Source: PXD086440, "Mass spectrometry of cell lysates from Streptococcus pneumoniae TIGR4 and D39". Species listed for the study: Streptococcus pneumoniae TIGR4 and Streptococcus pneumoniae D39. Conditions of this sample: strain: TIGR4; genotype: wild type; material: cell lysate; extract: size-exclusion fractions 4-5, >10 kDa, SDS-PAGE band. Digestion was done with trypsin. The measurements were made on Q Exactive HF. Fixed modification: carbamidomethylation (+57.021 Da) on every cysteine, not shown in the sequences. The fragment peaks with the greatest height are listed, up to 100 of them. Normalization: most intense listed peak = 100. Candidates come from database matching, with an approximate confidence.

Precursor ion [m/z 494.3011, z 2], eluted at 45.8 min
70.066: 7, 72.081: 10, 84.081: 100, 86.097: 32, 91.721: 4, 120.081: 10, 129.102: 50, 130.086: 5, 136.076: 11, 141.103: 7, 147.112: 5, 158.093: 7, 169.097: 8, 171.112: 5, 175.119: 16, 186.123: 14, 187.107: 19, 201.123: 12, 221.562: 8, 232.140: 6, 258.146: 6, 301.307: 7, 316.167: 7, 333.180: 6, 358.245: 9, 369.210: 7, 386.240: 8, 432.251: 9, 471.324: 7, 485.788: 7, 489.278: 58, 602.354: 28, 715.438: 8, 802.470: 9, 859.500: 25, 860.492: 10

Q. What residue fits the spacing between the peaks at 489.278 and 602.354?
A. Here the gap is 113.076, a match for leucine or isoleucine (L/I) with its residue mass of 113.084.

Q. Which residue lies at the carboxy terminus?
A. R = arginine.

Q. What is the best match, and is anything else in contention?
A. KGSLIGVTGR (near certain)

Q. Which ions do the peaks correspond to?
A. {"175.119": "y1", "232.140": "y2", "432.251": "y4", "489.278": "y5", "602.354": "y6", "715.438": "y7", "802.470": "y8", "859.500": "y9", "186.123": "b2", "386.240": "b4", "158.093": "y1-17", "316.167": "y3-17", "169.097": "b2-17", "369.210": "b4-17", "358.245": "a4", "485.788": "precursor-17^2", "171.112": "internal-IG", "201.123": "internal-SL", "258.146": "internal-GSL", "72.081": "Imm-V", "84.081": "Imm-K-17", "86.097": "Imm-L/I"}

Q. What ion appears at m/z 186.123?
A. m/z 186.123 = b2; the first 2 residues (KG), charge 1+.

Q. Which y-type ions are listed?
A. y1, y2, y4, y5, y6, y7, y8 and y9.

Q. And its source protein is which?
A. Single-stranded DNA-binding protein (ssb, P66854, Streptococcus pneumoniae), residues 67 to 76.

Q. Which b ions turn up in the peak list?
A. b2 and b4.